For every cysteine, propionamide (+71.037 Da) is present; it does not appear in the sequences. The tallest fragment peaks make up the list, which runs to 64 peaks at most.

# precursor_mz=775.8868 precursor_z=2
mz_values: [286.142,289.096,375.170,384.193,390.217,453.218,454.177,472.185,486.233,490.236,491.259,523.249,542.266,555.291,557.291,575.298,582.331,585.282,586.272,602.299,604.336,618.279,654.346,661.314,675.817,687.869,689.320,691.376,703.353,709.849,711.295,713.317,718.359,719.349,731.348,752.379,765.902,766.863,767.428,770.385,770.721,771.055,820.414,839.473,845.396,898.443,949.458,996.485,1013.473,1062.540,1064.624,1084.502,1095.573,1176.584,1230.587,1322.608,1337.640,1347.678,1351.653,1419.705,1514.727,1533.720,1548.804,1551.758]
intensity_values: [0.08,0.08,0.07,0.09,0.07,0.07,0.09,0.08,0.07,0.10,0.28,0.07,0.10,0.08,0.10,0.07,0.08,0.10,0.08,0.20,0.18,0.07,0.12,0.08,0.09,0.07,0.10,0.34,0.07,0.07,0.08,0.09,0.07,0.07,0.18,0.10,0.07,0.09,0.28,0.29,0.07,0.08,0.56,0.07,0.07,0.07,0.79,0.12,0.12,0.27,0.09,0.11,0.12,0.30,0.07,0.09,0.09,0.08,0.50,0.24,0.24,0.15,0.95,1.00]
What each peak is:
y_5: 491.259
y_6 +I: 604.336
y_7 +S: 691.376
y_8 +E: 820.414
y_9 +E: 949.458
y_10 +L: 1062.540
y_11 +N: 1176.584
y_12²⁺ +C: 675.817
b_3 +SLC: 375.170
b_5 +NL: 602.299
b_6 +E: 731.348
b_4-NH3: 472.185
b_6-H2O: 713.317
b_11-H2O: 1230.587
precursor-H2O²⁺: 766.863
Potential peptides:
1. SLCNLEESITSAGR, 0.99
Chemical formula: C62H107N19O25S
Monoisotopic mass: 1549.7406 Da
Precursor error: +11.9 ppm
Backbone bonds with an ion: 8 of 13
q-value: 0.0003
Source protein: Protein FAM98B (FAM98B, Q52LJ0)
Protein's organism: Homo sapiens
Order taken from the database: S1-L2, T10-R14

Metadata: The sample was obtained from Homo sapiens. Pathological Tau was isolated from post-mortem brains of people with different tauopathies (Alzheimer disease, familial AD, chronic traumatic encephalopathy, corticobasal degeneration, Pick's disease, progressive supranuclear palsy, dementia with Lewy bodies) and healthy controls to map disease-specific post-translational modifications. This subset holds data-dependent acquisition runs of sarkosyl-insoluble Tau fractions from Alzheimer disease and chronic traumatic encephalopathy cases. The sample: material: cerebral cortex; clinical group: chronic traumatic encephalopathy; extract: sarkosyl-insoluble fraction. Peptides were generated by digestion with trypsin. The peptides were measured on timsTOF Pro.